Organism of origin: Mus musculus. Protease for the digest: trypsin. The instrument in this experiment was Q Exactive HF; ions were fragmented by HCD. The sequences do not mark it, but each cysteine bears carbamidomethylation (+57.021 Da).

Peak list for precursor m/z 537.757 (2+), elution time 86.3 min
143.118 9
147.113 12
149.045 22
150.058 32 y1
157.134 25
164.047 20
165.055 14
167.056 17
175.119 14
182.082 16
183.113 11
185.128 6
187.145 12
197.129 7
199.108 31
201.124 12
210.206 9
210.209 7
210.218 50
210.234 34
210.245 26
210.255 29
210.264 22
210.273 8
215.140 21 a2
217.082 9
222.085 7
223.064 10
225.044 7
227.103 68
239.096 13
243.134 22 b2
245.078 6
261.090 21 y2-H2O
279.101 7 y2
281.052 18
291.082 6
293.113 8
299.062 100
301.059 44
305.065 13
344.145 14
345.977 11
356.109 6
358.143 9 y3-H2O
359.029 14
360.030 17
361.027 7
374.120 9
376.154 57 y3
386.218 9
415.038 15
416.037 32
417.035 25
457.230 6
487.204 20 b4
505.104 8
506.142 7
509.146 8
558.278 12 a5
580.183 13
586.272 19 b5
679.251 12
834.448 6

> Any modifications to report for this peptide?
The answer is no.

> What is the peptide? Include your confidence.
- LEEDVLPEM - 0.99

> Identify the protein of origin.
Serine protease inhibitor A3K (Serpina3k, P07759), residues 323 to 331.

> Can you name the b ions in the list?
b2, b4 and b5.

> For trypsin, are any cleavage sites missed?
No missed cleavages.